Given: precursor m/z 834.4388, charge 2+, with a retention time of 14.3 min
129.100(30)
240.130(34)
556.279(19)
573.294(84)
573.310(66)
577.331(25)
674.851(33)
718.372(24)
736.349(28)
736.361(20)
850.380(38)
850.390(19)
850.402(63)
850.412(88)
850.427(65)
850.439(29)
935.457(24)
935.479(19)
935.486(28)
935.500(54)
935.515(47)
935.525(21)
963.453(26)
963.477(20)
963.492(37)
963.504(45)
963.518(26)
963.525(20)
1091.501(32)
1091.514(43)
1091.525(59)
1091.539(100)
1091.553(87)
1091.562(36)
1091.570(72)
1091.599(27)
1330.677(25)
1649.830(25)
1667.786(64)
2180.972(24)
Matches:
1. RTLSDYNIQKESTL 0.99
PTMs: none
Elemental formula: C71H118N20O26
Mass error: +6.3 ppm
Backbone bonds with an ion: 7 of 13
Neutral mass: 1666.863 Da
What each peak is:
129.100(30) unknown
240.130(34) unknown
556.279(19) b5-NH3
573.294(84) b5
573.310(66) unknown
577.331(25) y5
674.851(33) b11 2+
718.372(24) b12 2+
736.349(28) unknown
736.361(20) b6
850.380(38) unknown
850.390(19) unknown
850.402(63) b7
850.412(88) unknown
850.427(65) unknown
850.439(29) unknown
935.457(24) unknown
935.479(19) unknown
935.486(28) unknown
935.500(54) a8
935.515(47) unknown
935.525(21) unknown
963.453(26) unknown
963.477(20) unknown
963.492(37) b8
963.504(45) unknown
963.518(26) unknown
963.525(20) unknown
1091.501(32) unknown
1091.514(43) unknown
1091.525(59) unknown
1091.539(100) unknown
1091.553(87) b9
1091.562(36) unknown
1091.570(72) unknown
1091.599(27) unknown
1330.677(25) b11-H2O
1649.830(25) unknown
1667.786(64) unknown
2180.972(24) unknown

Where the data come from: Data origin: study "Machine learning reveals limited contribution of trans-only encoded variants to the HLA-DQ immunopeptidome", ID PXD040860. The biological source of the sample is Homo sapiens. Experimental condition: run type: fraction series; strain: IHW09023; material: HLA-homozygous B lymphoblastoid cells; medium: RPMI with 15% fetal bovine serum and sodium pyruvate; extract: HLA-DQ-bound peptides (SPVL3 antibody affinity eluate); fraction: RP-HPLC fraction 19. Protease: none. The instrument used was TripleTOF 5600.